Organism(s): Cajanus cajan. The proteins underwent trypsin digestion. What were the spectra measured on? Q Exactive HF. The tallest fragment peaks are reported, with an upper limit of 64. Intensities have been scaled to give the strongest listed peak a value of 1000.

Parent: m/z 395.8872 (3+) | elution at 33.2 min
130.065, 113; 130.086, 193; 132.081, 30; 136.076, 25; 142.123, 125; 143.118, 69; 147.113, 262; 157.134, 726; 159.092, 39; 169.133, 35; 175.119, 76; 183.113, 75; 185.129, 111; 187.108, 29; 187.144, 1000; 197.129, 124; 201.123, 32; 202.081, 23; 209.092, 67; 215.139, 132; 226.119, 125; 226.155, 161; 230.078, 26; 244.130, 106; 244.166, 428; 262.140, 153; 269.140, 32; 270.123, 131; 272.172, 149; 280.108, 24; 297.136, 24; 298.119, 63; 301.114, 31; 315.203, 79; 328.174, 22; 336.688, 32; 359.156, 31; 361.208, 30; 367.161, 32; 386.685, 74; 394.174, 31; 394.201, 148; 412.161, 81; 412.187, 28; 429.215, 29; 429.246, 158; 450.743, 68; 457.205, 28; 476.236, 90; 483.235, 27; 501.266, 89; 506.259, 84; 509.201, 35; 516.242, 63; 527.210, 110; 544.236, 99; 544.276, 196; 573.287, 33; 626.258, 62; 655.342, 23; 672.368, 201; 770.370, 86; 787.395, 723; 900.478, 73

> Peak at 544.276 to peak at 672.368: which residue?
The gap comes to 128.092. The residue that fits is lysine (K), residue mass 128.095.

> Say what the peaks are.
130.086 = y_1-17, 147.113 = y_1, 157.134 = a_2, 185.129 = b_2, 187.144 = internal LT-28, 197.129 = internal LT-18, 202.081 = internal DN-28, 215.139 = internal LT, 226.155 = y_2-18, 230.078 = internal DN, 244.130 = internal DK, 244.166 = y_2, 301.114 = internal DNA, 315.203 = y_3, 328.174 = y_6-17^2, 336.688 = y_6^2, 359.156 = internal DKD, 394.201 = y_7^2, 429.246 = y_4, 450.743 = y_8^2, 501.266 = y_9^2, 544.276 = y_5, 655.342 = y_6-17, 672.368 = y_6, 770.370 = y_7-17, 787.395 = y_7, 900.478 = y_8

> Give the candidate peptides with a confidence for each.
ALTIDKDNAPK (near certain, 99%)

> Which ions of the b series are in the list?
b2.